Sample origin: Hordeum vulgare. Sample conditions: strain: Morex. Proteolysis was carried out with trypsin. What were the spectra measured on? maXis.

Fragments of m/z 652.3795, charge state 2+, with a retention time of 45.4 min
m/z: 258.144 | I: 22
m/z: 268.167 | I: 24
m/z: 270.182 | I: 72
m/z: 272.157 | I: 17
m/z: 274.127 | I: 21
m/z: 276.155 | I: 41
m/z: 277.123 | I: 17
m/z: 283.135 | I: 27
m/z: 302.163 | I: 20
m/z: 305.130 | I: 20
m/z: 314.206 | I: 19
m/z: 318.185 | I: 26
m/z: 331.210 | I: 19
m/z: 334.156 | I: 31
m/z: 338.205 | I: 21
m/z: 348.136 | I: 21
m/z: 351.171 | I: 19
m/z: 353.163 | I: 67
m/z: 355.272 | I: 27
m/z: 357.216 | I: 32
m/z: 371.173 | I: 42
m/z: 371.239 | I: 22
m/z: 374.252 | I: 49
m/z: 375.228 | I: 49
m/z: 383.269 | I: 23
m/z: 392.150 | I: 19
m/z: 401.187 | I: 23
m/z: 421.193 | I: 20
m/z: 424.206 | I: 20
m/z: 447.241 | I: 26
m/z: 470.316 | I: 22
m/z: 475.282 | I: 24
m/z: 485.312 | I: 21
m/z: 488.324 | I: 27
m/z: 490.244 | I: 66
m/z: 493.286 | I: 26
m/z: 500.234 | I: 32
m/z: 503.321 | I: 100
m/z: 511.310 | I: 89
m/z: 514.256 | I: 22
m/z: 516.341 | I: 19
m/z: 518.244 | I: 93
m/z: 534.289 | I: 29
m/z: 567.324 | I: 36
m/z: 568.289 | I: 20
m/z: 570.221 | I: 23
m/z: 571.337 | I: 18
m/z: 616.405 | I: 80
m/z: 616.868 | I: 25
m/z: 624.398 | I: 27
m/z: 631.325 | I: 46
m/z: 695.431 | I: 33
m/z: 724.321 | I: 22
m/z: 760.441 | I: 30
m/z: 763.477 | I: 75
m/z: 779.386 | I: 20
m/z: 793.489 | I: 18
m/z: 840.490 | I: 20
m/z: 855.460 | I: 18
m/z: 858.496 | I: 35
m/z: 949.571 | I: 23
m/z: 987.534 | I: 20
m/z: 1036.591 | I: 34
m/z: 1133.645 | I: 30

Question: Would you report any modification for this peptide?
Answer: No, none to report.

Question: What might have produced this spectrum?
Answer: AVPSWFIKVEK (high)

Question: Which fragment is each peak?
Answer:
258.144 → y2-18
268.167 → b3
276.155 → y2
353.163 → PSW-18 internal
357.216 → y3-18
371.173 → PSW internal
375.228 → y3
421.193 → SWF internal
447.241 → WFI internal
475.282 → y7^2
485.312 → y4-18
488.324 → FIKV internal
503.321 → y4
518.244 → PSWF internal
567.324 → y9^2
616.405 → y5
616.868 → y10^2
631.325 → PSWFI internal
763.477 → y6
949.571 → y7
1036.591 → y8
1133.645 → y9

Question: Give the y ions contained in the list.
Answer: y2, y3, y4, y5, y6, y7, y8, y9 and y10.